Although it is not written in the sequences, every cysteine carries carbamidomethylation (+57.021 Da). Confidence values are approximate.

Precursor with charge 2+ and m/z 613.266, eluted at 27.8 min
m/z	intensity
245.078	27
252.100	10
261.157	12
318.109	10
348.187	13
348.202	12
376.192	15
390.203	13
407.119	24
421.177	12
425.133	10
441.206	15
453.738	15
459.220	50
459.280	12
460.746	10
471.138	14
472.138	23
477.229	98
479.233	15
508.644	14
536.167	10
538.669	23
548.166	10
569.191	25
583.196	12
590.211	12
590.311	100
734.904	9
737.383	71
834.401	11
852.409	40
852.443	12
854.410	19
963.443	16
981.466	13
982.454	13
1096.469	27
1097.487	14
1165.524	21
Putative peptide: EDEDFIESNK
Estimated confidence: confident
Formula: C51H76N12O23 | Calculated mass: 1224.5146 Da | Intensity explained: 57% | Backbone bonds with an ion: 8 of 9 | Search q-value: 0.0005 | Precursor neutral mass: 1224.517 Da | Order not shown by the fragments: N9-K10
Fragment assignments:
- 590.311: y5
- 477.229: y4
- 737.383: y6
- 459.220: y4-H2O
- 852.409: y7
- 245.078: b2
- 1096.469: y9
- 963.443: y8-H2O
- 471.138: b4-H2O
- 390.203: int. FIE
- 348.187: y3
- 981.466: y8
- 261.157: y2
- 834.401: y7-H2O

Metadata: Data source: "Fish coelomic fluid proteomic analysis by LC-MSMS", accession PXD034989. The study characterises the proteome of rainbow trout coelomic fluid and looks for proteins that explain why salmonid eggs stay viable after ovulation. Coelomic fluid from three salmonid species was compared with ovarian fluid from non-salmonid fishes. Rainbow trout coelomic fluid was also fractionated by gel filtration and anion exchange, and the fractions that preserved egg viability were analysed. Digest: trypsin. Acquired on timsTOF Pro.